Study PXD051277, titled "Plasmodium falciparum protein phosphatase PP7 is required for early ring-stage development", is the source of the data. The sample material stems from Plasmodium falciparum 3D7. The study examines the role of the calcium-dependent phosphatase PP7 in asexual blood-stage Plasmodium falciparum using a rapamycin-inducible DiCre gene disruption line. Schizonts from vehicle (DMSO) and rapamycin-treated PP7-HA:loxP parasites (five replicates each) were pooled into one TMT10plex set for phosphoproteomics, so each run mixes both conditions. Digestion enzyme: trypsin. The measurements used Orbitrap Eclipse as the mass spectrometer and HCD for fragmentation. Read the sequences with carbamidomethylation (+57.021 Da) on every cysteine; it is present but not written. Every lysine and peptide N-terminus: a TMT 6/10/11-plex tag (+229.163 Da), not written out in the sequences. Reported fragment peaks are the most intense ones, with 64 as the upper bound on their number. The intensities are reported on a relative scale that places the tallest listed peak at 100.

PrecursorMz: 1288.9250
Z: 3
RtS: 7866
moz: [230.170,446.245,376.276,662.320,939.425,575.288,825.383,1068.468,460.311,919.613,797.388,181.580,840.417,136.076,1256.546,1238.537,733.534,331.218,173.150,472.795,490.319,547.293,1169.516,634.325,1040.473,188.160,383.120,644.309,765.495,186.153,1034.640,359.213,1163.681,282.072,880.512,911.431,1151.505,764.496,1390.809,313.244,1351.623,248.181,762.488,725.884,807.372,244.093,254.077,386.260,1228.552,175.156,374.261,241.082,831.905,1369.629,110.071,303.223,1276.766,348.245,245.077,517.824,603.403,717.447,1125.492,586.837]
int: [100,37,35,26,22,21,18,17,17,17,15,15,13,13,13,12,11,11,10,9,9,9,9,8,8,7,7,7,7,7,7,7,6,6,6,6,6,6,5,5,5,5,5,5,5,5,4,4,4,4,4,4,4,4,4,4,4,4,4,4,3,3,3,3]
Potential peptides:
- TDESYNETSLLS(ph)S(ph)DEEGEVNLEDWKK [95%]
Formula: C151[13C]12H255N34[15N]3O66P2; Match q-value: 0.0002; Protein: Sporozoite and liver stage tryptophan-rich protein, putative (PF3D7_0830500, Q8IBD1); Protein's organism: Plasmodium falciparum; Precursor neutral mass: 3863.753 Da
Identified fragments: [(230.170, "tag ion"), (446.245, "b2"), (376.276, "y1"), (662.320, "b4"), (939.425, "b6"), (575.288, "b3"), (825.383, "b5"), (1068.468, "b7"), (460.311, "y3²⁺"), (919.613, "y3"), (797.388, "a5"), (136.076, "immonium Y"), (1256.546, "b9"), (1238.537, "b9-H2O"), (733.534, "y2"), (331.218, "b1"), (547.293, "a3"), (1169.516, "b8"), (634.325, "a4"), (1040.473, "a7"), (644.309, "b4-H2O"), (1034.640, "y4"), (1163.681, "y5"), (911.431, "a6"), (1151.505, "b8-H2O"), (1390.809, "y7"), (1351.623, "b10-H2O"), (807.372, "b5-H2O"), (244.093, "int NE"), (1228.552, "a9"), (1369.629, "b10"), (303.223, "a1"), (1276.766, "y6"), (245.077, "int DE"), (517.824, "y4²⁺")]